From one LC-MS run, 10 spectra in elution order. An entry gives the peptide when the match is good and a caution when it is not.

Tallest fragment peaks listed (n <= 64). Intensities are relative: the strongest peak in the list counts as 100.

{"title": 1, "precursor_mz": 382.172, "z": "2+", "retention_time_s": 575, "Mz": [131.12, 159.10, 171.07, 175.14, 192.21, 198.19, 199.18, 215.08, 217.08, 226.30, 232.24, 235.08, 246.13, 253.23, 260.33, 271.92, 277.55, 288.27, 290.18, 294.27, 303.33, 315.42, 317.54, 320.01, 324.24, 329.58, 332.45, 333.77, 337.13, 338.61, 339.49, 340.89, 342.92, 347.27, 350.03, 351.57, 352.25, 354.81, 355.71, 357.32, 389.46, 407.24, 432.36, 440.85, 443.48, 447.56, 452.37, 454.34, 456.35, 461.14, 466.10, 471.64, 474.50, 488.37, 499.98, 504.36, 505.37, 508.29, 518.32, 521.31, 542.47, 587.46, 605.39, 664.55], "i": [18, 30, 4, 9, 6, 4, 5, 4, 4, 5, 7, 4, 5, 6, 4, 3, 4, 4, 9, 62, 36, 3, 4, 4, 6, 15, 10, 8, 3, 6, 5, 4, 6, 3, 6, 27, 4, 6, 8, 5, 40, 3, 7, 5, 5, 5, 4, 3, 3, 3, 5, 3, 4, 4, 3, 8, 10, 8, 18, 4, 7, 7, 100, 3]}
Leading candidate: SASEVDR
How sure: secure
Chemical formula: C29H50N10O14 | Calculated mass: 762.3508 Da | Bonds covered: 4 of 6 | Residues the ladder does not order: S1-A2, E4-V5
Peak identities:
- 131.12: a2
- 159.10: b2
- 175.14: y1
- 246.13: b3
- 290.18: y2
- 294.27: y5-H2O++
- 303.33: y5++
- 456.35: b5-H2O
- 518.32: y4
- 605.39: y5

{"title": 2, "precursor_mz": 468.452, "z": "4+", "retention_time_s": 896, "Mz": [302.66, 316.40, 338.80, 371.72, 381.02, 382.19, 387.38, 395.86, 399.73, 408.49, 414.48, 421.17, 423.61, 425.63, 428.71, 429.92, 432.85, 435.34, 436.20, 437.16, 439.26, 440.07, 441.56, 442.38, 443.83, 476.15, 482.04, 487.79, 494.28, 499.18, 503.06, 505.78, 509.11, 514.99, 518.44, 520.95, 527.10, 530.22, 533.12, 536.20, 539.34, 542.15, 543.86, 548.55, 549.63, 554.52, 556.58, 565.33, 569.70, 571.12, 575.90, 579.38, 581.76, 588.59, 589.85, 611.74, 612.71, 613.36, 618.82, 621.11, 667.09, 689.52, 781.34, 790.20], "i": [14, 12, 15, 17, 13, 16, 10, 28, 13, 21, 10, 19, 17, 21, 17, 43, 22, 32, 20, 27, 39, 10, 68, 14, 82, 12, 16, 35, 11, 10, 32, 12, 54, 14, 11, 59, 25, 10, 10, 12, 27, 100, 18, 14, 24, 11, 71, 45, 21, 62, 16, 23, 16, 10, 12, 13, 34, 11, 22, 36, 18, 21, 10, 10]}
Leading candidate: C[Carbamidomethyl]SVM[Oxidation]HEALHNHYTQK
How sure: secure
Chemical formula: C78H119N25O25S2 | Calculated mass: 1869.8250 Da | Bonds covered: 8 of 14 | Residues the ladder does not order: L8-H11, Y12-K15
Peak identities:
- 476.15: b4-H2O
- 494.28: b4
- 509.11: y12+++
- 520.95: y8++
- 539.34: y4
- 542.15: y13+++
- 556.58: y9++
- 571.12: y14+++
- 621.11: y10++
- 689.52: y11++

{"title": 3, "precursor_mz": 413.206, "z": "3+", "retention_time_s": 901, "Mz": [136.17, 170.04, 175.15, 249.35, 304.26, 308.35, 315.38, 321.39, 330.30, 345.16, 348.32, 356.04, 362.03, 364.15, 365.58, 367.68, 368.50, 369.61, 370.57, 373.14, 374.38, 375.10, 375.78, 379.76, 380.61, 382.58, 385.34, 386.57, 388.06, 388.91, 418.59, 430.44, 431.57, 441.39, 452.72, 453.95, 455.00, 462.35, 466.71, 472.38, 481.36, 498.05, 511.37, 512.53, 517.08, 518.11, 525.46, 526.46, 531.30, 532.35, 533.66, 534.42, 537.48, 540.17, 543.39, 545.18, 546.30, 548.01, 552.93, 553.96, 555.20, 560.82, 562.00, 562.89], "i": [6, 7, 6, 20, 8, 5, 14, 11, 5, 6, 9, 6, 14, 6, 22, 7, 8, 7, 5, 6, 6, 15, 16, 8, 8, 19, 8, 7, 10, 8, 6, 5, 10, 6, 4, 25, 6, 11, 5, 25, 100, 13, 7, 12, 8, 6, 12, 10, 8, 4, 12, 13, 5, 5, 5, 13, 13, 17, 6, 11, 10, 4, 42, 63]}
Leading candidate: unassigned

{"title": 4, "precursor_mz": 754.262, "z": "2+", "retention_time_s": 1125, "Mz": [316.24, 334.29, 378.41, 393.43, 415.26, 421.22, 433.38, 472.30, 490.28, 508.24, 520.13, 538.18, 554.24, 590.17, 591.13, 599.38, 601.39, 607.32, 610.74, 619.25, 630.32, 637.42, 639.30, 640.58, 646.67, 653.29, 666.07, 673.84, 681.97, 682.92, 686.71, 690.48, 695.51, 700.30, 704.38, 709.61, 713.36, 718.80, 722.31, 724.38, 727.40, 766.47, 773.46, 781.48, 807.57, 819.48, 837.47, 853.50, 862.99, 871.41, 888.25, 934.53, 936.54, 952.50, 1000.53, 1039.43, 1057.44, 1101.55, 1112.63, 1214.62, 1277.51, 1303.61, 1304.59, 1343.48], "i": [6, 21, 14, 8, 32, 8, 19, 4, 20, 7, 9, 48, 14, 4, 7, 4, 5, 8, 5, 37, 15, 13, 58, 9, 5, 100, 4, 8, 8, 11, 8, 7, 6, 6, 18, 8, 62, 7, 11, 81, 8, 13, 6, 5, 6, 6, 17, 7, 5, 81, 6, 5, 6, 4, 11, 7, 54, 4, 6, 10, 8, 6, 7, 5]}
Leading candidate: [Carbamidomethyl]-ETYGEM[Oxidation]ADC[Carbamidomethyl]C[Carbamidomethyl]AK
How sure: uncertain
Also possible: E[Carbamidomethyl]TYGEM[Oxidation]ADC[Carbamidomethyl]C[Carbamidomethyl]AK (outside chance)
Peak identities (best match):
- 378.41: y3
- 433.38: b3-H2O
- 490.28: b4-H2O
- 508.24: b4
- 520.13: y4-H2O or y9-H2O++
- 538.18: y4
- 619.25: b5-H2O
- 637.42: b5
- 653.29: y5
- 724.38: y6
- 766.47: b6-H2O
- 837.47: b7-H2O
- 853.50: y7-H2O
- 871.41: y7
- 952.50: b8-H2O
- 1000.53: y8
- 1039.43: y9-H2O
- 1057.44: y9
- 1112.63: b9-H2O
- 1303.61: y11-H2O
- 1304.59: y11-NH3
- 1343.48: b11-H2O

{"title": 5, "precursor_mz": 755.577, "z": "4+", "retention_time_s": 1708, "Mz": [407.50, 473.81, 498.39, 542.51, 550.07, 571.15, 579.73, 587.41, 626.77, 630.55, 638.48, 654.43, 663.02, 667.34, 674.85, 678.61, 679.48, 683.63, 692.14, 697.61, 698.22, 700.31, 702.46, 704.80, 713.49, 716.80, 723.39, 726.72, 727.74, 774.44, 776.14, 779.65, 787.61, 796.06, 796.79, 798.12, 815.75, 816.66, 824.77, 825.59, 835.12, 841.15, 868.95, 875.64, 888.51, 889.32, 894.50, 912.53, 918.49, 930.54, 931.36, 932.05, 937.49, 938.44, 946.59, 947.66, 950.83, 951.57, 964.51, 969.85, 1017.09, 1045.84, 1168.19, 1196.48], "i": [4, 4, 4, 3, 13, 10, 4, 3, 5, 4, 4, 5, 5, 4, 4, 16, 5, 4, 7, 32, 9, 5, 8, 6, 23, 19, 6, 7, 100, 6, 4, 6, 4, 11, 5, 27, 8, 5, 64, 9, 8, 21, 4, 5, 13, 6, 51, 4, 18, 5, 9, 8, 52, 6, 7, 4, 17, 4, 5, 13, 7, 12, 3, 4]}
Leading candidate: LPEC[Carbamidomethyl]EADDGC[Carbamidomethyl]PKPPEIAH[Carbamidomethyl]GYVEHSVR
How sure: uncertain
Also possible: LPEC[Carbamidomethyl]EADDGC[Carbamidomethyl]PKPPE[Carbamidomethyl]IAHGYVEHSVR (outside chance)
Peak identities (best match):
- 498.39: y4
- 550.07: y14+++
- 571.15: y9++
- 678.61: y17+++
- 697.61: y18+++
- 700.31: b6
- 727.74: y12++
- 776.14: y13++
- 824.77: y14++
- 888.51: y15++
- 894.50: y23+++
- 930.54: b8
- 931.36: b17-H2O++ or y24-H2O+++
- 946.59: y8
- 947.66: y8 isotope
- 969.85: y25+++
- 1017.09: y17++
- 1045.84: y18++

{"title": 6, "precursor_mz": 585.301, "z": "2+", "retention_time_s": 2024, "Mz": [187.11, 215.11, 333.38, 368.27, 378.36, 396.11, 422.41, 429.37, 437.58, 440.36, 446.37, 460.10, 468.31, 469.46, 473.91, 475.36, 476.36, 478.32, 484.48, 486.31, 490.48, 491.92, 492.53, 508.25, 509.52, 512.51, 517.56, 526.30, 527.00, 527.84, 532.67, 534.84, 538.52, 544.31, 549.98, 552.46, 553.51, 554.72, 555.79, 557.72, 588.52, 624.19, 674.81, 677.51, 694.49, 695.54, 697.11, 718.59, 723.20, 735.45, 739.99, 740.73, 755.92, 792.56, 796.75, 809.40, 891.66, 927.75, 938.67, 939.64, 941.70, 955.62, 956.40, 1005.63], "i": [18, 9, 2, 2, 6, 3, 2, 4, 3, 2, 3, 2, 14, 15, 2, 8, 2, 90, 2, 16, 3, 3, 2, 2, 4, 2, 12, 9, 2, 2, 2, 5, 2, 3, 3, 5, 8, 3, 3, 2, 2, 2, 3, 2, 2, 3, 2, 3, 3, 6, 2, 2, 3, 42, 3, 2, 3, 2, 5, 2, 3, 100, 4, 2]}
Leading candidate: TLYGM[Oxidation]LNTLK
How sure: secure
Chemical formula: C52H88N12O16S | Calculated mass: 1168.6162 Da | Bonds covered: 5 of 9 | Residues the ladder does not order: T1-L2, M5-L6, T8-K10
Peak identities:
- 187.11: a2
- 215.11: b2
- 378.36: b3
- 469.46: y8-H2O++
- 475.36: y4
- 476.36: y4 isotope
- 478.32: y8++
- 695.54: b6
- 735.45: y6
- 792.56: y7
- 809.40: b7
- 938.67: y8-NH3
- 939.64: y8-NH3 isotope
- 955.62: y8

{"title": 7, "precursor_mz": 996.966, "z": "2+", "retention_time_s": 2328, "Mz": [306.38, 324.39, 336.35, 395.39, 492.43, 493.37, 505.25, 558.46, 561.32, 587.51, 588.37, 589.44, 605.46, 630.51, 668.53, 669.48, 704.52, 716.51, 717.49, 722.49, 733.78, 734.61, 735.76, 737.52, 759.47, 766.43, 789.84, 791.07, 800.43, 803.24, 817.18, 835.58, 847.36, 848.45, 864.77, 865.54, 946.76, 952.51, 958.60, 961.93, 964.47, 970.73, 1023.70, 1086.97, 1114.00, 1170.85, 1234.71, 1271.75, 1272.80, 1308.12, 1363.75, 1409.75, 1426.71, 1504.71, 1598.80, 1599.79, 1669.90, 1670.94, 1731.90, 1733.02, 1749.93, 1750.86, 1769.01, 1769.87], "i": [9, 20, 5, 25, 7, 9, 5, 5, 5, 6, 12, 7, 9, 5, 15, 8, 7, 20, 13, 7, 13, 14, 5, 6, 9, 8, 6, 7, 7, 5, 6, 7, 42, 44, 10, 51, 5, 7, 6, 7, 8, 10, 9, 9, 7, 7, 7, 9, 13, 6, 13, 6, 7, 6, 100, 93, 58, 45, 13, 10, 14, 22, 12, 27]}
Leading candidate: SHVAPTETFTYEWTVPK
How sure: secure
Chemical formula: C93H133N21O28 | Calculated mass: 1991.9629 Da | Bonds covered: 9 of 16 | Residues the ladder does not order: S1-H2, T6-E7, T8-F9, T10-Y11, W13-V15, P16-K17
Peak identities:
- 306.38: b3-H2O
- 324.39: b3
- 395.39: b4
- 492.43: b5
- 630.51: y5
- 704.52: b7-H2O
- 722.49: b7
- 759.47: y6
- 791.07: y13-H2O++
- 835.58: y14++
- 952.51: b9-H2O
- 970.73: b9
- 1023.70: y8
- 1234.71: b11
- 1271.75: y10
- 1363.75: b12
- 1598.80: y13
- 1599.79: y13 isotope
- 1669.90: y14
- 1670.94: y14 isotope
- 1731.90: b15-H2O
- 1733.02: b15-H2O isotope
- 1749.93: b15
- 1769.01: y15

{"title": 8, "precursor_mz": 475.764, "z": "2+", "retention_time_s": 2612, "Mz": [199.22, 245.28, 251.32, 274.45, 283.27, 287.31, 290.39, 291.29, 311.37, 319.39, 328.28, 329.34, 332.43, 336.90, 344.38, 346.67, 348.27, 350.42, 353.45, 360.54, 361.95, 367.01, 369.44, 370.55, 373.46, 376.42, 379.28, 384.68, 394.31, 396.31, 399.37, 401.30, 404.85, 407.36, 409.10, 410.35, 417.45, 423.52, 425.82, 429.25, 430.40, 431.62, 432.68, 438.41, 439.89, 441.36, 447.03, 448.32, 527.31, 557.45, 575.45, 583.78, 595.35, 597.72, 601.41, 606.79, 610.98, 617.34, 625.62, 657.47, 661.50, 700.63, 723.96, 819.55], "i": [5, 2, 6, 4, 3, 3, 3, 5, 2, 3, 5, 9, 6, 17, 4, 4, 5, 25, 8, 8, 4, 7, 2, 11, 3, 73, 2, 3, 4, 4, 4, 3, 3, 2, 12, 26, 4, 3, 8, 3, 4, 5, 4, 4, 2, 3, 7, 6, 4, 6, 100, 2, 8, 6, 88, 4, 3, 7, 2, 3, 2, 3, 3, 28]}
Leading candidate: HLVPGAPFL
How sure: secure
Chemical formula: C47H71N11O10 | Calculated mass: 949.5385 Da | Bonds covered: 5 of 8 | Residues the ladder does not order: H1-L2, P4-A6
Peak identities:
- 251.32: b2
- 332.43: b3-H2O
- 336.90: b7++
- 350.42: b3
- 376.42: y3
- 410.35: b8++
- 557.45: b6-H2O
- 575.45: b6
- 601.41: y6
- 700.63: y7
- 819.55: b8

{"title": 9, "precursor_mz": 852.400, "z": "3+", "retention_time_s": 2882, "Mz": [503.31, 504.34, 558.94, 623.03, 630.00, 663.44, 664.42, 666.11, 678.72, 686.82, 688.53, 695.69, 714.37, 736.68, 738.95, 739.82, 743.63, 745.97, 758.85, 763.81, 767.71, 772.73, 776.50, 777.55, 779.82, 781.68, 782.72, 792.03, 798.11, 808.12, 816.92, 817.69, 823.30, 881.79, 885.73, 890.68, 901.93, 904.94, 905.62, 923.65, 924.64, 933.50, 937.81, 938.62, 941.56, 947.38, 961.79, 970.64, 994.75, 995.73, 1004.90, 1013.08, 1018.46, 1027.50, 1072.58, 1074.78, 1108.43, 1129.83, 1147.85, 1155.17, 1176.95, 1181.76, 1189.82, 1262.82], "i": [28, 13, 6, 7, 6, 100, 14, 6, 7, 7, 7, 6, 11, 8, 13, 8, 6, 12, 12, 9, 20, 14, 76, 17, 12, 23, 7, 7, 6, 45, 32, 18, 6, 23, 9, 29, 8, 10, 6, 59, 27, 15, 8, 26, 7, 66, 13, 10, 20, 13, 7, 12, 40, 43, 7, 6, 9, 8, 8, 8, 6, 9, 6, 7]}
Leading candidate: no peptide assigned

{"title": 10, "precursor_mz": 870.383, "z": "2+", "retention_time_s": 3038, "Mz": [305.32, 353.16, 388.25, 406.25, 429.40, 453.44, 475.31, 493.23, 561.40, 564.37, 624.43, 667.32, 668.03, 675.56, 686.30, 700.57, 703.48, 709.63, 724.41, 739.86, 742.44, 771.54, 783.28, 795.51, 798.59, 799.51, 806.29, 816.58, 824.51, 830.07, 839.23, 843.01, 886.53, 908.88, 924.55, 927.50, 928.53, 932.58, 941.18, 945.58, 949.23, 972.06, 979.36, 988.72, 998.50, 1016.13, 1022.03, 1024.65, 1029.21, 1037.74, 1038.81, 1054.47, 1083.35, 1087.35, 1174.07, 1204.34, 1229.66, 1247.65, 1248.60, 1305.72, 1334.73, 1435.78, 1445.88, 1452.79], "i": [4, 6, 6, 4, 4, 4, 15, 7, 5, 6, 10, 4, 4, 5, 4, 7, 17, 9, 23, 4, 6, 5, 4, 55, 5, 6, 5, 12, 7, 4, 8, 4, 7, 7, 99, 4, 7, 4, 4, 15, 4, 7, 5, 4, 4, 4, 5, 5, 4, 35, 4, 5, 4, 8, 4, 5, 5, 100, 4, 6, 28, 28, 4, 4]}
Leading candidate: [Carbamidomethyl]-C[Carbamidomethyl]STSPLLEAC[Carbamidomethyl]EFLR
How sure: favoured
Peak identities:
- 305.32: b2
- 388.25: b3-H2O
- 406.25: b3
- 475.31: b4-H2O
- 493.23: b4
- 564.37: y4
- 624.43: y10++
- 668.03: y11++
- 703.48: b6
- 709.63: y12-H2O++
- 724.41: y5
- 795.51: y6
- 798.59: b7-H2O
- 816.58: b7
- 924.55: y7
- 927.50: b8-H2O
- 945.58: b8
- 998.50: b9-H2O
- 1037.74: y8
- 1038.81: y8 isotope
- 1229.66: y10-H2O
- 1247.65: y10
- 1248.60: y10 isotope
- 1305.72: b11
- 1334.73: y11
- 1435.78: y12
- 1452.79: b12

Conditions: In terms of species, the sample is from Homo sapiens. The sample: material: cerebrospinal fluid; clinical group: pneumococcal meningitis; time: hospital admission, before antibiotics. Cleavage enzyme: trypsin. Run on LTQ Orbitrap, fragmented with CID. The fragment scans are low resolution (about ±0.5 m/z).